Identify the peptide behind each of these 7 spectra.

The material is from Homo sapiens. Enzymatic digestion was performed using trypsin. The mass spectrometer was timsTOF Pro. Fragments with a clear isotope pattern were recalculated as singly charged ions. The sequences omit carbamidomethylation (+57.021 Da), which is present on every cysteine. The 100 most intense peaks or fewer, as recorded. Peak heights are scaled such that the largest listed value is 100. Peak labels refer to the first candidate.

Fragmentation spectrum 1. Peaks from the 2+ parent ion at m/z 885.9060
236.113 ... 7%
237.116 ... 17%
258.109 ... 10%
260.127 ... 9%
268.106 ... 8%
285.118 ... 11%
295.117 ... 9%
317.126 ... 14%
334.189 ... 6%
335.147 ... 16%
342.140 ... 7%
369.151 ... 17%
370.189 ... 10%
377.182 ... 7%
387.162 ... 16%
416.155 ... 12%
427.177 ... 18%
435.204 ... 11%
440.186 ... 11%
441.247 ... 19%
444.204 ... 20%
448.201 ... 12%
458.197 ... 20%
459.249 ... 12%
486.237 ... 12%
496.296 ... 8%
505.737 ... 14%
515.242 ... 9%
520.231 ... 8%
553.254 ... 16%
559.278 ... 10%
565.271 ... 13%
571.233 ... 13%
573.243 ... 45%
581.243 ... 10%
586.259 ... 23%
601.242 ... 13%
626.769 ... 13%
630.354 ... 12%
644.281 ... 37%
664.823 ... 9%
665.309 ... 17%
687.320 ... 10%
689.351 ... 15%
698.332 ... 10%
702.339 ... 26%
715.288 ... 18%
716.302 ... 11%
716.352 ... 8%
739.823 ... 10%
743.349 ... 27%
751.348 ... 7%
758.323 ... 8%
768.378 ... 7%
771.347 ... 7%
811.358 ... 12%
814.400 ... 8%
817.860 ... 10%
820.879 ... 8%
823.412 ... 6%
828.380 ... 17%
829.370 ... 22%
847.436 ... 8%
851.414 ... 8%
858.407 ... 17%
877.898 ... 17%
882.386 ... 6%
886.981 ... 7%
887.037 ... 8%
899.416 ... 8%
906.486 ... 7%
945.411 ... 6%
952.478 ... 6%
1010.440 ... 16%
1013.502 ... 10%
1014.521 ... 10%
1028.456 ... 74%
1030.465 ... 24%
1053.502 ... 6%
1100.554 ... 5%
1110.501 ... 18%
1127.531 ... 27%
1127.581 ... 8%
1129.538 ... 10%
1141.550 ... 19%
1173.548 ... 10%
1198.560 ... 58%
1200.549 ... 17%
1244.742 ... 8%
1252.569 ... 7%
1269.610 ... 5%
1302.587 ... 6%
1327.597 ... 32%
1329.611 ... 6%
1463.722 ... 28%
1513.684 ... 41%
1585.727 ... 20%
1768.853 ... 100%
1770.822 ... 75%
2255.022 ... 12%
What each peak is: y2 (335.147); y4 (586.259); y5 (715.288); y6 (828.380); y7 (899.416); y8 (1028.456); y9 (1127.531); y10 (1198.560); y11 (1327.597); y12 (1513.684); b3 (444.204); b4 (573.243); b5 (644.281); b6 (743.349); y6-17 (811.358); y7-17 (882.386); y8-18 (1010.440); y8-18(2+) (505.737); y9-17 (1110.501); AWE internal (387.162); WEAV internal (486.237)
Peptide candidates: {"WAWEAVEALENHCR": 0.99}

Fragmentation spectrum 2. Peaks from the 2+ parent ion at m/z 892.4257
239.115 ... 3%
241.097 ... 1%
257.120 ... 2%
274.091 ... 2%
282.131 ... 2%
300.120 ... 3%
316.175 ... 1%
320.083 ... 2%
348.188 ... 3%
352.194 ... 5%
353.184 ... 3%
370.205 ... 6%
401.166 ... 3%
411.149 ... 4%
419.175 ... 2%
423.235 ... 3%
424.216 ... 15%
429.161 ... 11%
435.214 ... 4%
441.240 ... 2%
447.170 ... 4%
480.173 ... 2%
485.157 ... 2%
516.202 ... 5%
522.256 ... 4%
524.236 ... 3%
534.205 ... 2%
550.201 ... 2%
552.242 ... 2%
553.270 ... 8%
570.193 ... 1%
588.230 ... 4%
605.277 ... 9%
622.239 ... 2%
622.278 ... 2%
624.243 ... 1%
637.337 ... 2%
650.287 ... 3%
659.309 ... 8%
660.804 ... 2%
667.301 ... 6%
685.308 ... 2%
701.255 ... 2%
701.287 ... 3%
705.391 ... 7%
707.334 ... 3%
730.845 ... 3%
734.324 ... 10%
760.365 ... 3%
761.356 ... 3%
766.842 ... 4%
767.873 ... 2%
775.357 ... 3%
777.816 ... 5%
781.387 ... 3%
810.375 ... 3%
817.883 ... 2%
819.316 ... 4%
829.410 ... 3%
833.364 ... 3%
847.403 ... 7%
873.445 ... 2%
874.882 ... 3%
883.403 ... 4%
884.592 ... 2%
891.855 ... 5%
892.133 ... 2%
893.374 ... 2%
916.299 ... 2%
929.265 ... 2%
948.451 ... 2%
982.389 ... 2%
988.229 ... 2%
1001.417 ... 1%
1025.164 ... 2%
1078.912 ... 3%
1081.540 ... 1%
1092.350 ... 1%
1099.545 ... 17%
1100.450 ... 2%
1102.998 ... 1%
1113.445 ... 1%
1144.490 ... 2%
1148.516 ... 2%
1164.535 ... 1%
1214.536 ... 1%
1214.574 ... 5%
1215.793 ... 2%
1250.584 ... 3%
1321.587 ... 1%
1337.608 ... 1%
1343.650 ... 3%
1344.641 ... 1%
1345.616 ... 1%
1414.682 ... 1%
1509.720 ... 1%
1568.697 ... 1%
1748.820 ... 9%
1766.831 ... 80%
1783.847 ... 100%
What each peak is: y3 (348.188); y4 (435.214); y5 (522.256); y6 (659.309); y7 (760.365); y8 (873.445); y10 (1099.545); y11 (1214.574); b2 (257.120); b3 (370.205); b4 (441.240); b6 (685.308); y10-18 (1081.540); y14-18 (1509.720); b2-18 (239.115); b3-18 (352.194); b3-17 (353.184); b4-18 (423.235); b4-17 (424.216); b5-17 (553.270); b6-18 (667.301); b15-18(2+) (810.375); prec-18(2+) (883.403); prec (1783.847)
Peptide candidates: {"QQIAEDPELTHSSSNK": 0.99}

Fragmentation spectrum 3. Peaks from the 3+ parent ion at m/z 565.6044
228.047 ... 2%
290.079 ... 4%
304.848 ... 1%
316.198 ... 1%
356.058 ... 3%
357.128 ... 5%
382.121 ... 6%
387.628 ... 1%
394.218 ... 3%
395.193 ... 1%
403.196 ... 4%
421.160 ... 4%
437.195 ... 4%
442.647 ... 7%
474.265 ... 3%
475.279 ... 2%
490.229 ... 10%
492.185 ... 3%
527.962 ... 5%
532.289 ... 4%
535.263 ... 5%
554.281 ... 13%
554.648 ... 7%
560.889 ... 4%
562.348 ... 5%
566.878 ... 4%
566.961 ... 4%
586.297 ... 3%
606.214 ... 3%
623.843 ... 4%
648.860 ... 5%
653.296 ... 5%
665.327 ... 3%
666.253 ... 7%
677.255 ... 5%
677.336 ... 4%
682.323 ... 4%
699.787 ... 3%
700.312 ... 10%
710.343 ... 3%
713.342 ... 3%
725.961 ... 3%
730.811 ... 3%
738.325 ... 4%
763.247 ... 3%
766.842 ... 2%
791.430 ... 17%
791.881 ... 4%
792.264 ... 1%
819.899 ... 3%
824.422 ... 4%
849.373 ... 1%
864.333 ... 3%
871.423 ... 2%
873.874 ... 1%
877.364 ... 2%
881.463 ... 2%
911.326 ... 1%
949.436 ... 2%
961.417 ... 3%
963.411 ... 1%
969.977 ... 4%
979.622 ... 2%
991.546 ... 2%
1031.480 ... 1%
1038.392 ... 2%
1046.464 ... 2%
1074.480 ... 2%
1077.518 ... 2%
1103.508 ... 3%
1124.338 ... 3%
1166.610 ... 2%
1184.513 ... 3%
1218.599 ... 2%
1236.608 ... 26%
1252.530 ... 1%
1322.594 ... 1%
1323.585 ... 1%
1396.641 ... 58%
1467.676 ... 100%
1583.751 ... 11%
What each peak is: y7 (791.430); y8(2+) (474.265); y9(2+) (554.281); y10 (1236.608); y11 (1396.641); y12 (1467.676); y10-18 (1218.599); CE internal (290.079); CECR internal (606.214)
Peptide candidates: {"GGIACECRPGFELTK": 0.90}

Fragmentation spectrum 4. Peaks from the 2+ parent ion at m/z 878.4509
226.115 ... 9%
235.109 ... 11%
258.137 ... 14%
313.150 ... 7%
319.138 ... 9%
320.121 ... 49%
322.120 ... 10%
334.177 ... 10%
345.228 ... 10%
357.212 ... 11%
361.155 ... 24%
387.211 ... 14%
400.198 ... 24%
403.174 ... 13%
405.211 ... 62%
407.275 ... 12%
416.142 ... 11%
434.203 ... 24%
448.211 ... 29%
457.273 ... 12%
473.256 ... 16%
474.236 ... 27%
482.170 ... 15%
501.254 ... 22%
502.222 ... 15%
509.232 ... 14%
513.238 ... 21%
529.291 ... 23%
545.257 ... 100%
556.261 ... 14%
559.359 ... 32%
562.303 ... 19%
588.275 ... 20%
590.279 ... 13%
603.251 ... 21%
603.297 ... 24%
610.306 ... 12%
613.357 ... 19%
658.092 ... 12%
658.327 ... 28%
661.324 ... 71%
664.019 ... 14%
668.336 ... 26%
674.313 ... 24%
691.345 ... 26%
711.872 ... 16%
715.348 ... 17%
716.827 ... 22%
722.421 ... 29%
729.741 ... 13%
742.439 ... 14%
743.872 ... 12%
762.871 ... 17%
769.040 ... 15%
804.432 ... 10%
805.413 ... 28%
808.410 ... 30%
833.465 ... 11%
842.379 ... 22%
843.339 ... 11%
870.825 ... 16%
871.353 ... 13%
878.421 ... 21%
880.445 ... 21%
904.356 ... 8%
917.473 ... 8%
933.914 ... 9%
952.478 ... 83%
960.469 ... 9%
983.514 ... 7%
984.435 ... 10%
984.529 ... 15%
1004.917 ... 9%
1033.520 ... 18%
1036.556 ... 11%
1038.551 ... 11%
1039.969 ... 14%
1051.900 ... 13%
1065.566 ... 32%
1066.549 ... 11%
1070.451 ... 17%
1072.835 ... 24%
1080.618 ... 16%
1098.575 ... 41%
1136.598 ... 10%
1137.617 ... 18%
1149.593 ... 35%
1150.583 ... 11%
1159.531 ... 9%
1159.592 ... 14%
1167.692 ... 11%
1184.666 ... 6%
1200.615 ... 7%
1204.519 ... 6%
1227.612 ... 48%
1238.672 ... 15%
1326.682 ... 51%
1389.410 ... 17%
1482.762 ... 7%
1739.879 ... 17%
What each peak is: y4 (448.211); y5 (545.257); y7 (805.413); y8 (952.478); y9 (1065.566); y10 (1136.598); y13(2+) (711.872); b3 (334.177); b7 (691.345); b8 (804.432); b10 (1098.575); b5-18 (501.254); b5-17 (502.222); b7-17 (674.313); ATAI internal (357.212)
Peptide candidates: {"YLGNATAIFFLPDEGK": 0.99}

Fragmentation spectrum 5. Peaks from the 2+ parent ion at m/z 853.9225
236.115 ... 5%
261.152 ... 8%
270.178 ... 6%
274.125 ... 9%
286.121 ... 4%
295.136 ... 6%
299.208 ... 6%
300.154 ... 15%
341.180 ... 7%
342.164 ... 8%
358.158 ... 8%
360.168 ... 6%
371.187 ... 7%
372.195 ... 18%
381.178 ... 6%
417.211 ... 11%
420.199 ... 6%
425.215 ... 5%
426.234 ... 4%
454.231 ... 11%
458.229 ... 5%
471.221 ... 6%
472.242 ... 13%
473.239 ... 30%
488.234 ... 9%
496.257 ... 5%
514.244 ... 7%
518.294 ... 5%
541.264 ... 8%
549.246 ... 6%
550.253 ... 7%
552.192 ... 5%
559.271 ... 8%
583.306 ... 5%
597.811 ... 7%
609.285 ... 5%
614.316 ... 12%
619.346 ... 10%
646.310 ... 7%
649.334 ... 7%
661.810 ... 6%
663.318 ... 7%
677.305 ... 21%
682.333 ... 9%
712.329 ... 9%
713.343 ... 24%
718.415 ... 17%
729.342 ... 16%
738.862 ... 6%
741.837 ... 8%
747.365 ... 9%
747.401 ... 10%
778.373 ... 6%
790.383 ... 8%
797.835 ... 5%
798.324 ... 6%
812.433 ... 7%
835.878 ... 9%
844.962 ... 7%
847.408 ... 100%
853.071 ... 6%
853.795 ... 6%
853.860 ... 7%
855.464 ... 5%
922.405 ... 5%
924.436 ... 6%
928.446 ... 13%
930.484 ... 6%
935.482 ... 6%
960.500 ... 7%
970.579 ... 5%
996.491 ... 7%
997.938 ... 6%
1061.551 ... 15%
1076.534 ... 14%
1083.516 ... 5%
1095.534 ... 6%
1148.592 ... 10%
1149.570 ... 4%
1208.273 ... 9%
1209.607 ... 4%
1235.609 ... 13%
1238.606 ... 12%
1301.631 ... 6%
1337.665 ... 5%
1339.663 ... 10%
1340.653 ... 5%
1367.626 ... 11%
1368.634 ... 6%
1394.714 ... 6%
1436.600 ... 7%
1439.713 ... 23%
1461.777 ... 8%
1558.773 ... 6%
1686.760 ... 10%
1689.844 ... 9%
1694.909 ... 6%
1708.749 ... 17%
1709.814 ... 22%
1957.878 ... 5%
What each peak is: y3 (420.199); y4 (549.246); y5 (677.305); y6 (790.383); y7 (847.408); y8 (960.500); y9 (1061.551); y10 (1148.592); y11 (1235.609); b3 (300.154); b4 (371.187); b5 (472.242); b6 (559.271); b7 (646.310); b8 (747.365); b5-18 (454.231); b6-18 (541.264); b8-18 (729.342)
Peptide candidates: {"DLAATSSTLGLQENMR": 0.99}

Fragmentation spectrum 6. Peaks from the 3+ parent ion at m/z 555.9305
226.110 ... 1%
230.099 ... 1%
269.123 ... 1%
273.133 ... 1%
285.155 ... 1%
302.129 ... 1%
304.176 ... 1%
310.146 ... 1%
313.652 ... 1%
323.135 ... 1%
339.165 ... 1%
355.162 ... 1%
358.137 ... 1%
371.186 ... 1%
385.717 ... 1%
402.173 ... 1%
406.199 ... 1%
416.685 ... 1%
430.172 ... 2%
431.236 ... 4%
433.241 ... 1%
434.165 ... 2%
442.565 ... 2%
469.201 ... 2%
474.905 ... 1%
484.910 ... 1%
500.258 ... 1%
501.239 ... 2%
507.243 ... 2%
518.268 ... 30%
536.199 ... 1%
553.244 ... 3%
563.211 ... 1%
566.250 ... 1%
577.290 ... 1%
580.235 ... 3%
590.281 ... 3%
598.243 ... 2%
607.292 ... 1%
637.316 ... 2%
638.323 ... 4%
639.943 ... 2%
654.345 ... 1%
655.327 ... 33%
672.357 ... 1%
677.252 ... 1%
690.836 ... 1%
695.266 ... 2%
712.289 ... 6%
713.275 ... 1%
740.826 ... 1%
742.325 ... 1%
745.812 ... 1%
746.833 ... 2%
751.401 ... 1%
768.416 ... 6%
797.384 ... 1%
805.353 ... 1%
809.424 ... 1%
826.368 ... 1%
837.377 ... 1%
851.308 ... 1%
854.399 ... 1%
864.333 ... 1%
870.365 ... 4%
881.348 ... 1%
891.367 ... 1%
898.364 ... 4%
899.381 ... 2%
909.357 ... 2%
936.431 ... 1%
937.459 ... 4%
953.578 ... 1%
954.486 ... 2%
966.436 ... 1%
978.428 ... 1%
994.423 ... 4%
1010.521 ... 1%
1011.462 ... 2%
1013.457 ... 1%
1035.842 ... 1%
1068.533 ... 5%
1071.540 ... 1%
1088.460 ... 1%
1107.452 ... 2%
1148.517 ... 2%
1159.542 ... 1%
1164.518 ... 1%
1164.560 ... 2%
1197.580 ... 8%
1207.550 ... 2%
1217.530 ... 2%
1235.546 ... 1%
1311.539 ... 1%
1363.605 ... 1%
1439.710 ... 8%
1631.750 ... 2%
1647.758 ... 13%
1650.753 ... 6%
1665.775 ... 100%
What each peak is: y3 (431.236); y4 (518.268); y5 (655.327); y6 (768.416); y7 (954.486); y8 (1068.533); y9 (1197.580); y10(3+) (442.565); y11 (1439.710); b4 (469.201); b5 (598.243); b6 (712.289); b7 (898.364); b8 (1011.462); b9 (1148.517); b10 (1235.546); b11 (1363.605); y4-18 (500.258); y4-17 (501.239); y5-18 (637.316); y7-17 (937.459); y9-18(2+) (590.281); y10-18(2+) (654.345); b5-18 (580.235); b6-17 (695.266); b7-17 (881.348); b8-17 (994.423); b9-17(2+) (566.250); b10-18 (1217.530); a10 (1207.550); prec (1665.775); ENW internal (430.172)
Peptide candidates: {"(-17.03)-QDNKENWLHSQQR": 0.99}

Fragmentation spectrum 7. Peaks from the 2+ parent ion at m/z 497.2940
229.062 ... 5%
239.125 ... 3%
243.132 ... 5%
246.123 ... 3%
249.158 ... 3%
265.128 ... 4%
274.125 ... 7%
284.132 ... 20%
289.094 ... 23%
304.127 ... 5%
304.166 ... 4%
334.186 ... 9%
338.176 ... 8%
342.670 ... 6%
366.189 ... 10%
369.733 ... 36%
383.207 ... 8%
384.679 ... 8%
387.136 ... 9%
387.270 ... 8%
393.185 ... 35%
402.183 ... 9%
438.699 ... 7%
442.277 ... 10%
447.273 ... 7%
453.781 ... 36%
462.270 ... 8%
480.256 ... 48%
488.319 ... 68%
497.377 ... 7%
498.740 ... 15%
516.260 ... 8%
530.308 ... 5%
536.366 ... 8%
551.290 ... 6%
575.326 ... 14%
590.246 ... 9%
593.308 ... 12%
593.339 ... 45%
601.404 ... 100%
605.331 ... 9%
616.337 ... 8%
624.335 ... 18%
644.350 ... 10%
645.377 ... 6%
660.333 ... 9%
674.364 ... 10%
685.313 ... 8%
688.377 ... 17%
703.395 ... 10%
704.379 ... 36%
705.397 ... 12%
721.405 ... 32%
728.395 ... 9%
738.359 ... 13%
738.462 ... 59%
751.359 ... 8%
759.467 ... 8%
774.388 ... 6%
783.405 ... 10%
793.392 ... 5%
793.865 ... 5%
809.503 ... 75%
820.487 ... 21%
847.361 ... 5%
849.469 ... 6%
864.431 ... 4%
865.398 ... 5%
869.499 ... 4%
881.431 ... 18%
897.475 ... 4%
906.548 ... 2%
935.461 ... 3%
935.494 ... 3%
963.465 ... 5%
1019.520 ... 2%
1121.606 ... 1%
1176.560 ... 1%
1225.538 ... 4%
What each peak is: y4 (488.319); y5 (601.404); y6 (738.462); y6(2+) (369.733); y7 (809.503); y8 (906.548); y8(2+) (453.781); b4 (393.185); b6 (593.308); b7-18 (688.377)
Peptide candidates: {"SPAHLSLIR": 0.99}